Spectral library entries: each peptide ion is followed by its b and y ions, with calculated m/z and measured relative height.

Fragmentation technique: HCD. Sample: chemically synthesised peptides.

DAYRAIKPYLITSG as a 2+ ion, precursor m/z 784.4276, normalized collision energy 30
{163.071, 6} <y(2)+>
{187.071, 3} <b(2)+>
{264.119, 16} <y(3)+>
{377.203, 6} <y(4)+>
{458.256, 3} <b(8)++>
{506.236, 13} <b(4)+>
{539.788, 10} <b(9)++>
{577.273, 6} <b(5)+>
{596.330, 32} <b(10)++>
{652.872, 45} <b(11)++>
{690.357, 100} <b(6)+>
{703.396, 29} <b(12)++>
{726.914, 10} <y(13)++>
{746.912, 16} <b(13)++>
{750.403, 23} <y(7)+>
{818.452, 81} <b(7)+>
{878.498, 6} <y(8)+>
{1078.568, 13} <b(9)+>
{1191.652, 16} <b(10)+>
{1304.736, 10} <b(11)+>

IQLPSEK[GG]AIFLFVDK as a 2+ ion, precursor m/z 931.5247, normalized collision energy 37
{147.113, 12} <y(1)+>
{242.150, 100} <b(2)+>
{262.140, 31} <y(2)+>
{355.234, 8} <b(3)+>
{361.208, 17} <y(3)+>
{508.277, 21} <y(4)+>
{621.361, 12} <y(5)+>
{754.411, 15} <y(12)++>
{768.429, 22} <y(6)+>
{810.953, 5} <y(13)++>
{881.513, 12} <y(7)+>
{952.550, 13} <y(8)+>
{1194.688, 5} <y(9)+>
{1323.731, 3} <y(10)+>
{1410.763, 10} <y(11)+>
{1507.816, 15} <y(12)+>
{1620.900, 14} <y(13)+>

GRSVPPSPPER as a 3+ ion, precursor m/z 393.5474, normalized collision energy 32
{175.119, 29} <y(1)+>
{214.130, 4} <b(2)+>
{249.145, 59} <b(5)++>
{249.637, 24} <y(4)++>
{297.672, 5} <b(6)++>
{301.162, 16} <b(3)+>
{304.162, 2} <y(2)+>
{341.188, 6} <b(7)++>
{341.680, 2} <y(6)++>
{390.206, 1} <y(7)++>
{400.230, 100} <b(4)+>
{401.214, 54} <y(3)+>
{438.240, 4} <b(9)++>
{483.256, 1} <y(9)++>
{497.283, 7} <b(5)+>
{498.267, 60} <y(4)+>
{585.299, 18} <y(5)+>
{681.368, 7} <b(7)+>
{682.352, 21} <y(6)+>

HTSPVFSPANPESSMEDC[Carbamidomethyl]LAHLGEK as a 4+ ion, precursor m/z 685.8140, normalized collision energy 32
{147.113, 19} <y(1)+>
{212.103, 15} <b(4)++>
{239.114, 20} <b(2)+>
{276.155, 5} <y(2)+>
{326.146, 22} <b(3)+>
{333.177, 31} <y(3)+>
{335.171, 7} <b(6)++>
{378.687, 16} <b(7)++>
{446.261, 24} <y(4)+>
{521.753, 11} <y(9)++>
{522.267, 91} <b(5)+>
{568.252, 32} <y(15)+++>
{583.320, 37} <y(5)+>
{651.794, 12} <y(11)++>
{654.357, 29} <y(6)+>
{662.296, 17} <y(18)+++>
{669.336, 61} <b(6)+>
{738.827, 25} <y(13)++>
{756.367, 54} <b(7)+>
{767.441, 12} <y(7)+>
{803.348, 12} <y(14)++>
{851.874, 100} <y(15)++>
{908.896, 27} <y(16)++>
{924.457, 20} <b(9)+>
{927.472, 22} <y(8)+>
{992.941, 15} <y(18)++>
{1036.457, 9} <y(19)++>
{1038.500, 17} <b(10)+>
{1042.499, 22} <y(9)+>
{1171.541, 19} <y(10)+>
{1389.614, 8} <y(12)+>
{1476.646, 12} <y(13)+>

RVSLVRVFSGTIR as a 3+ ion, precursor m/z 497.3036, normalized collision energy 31
{175.119, 100} <y(1)+>
{278.184, 5} <b(5)++>
{288.203, 10} <y(2)+>
{340.690, 4} <y(6)++>
{343.209, 7} <b(3)+>
{356.235, 64} <b(6)++>
{446.272, 18} <y(4)+>
{456.293, 38} <b(4)+>
{479.303, 5} <b(8)++>
{517.809, 5} <y(9)++>
{522.819, 7} <b(9)++>
{533.304, 56} <y(5)+>
{551.330, 16} <b(10)++>
{555.361, 20} <b(5)+>
{601.854, 91} <b(11)++>
{617.867, 54} <y(11)++>
{658.396, 76} <b(12)++>
{667.401, 73} <y(12)++>
{680.373, 44} <y(6)+>
{779.441, 35} <y(7)+>

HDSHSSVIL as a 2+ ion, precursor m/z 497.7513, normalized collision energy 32
{132.102, 10} <y(1)+>
{239.096, 12} <b(4)++>
{245.186, 25} <y(2)+>
{253.093, 6} <b(2)+>
{282.612, 25} <b(5)++>
{326.128, 100} <b(6)++>
{340.125, 4} <b(3)+>
{375.662, 45} <b(7)++>
{432.204, 6} <b(8)++>
{477.184, 13} <b(4)+>
{564.216, 10} <b(5)+>
{651.248, 24} <b(6)+>
{750.317, 48} <b(7)+>
{863.401, 6} <b(8)+>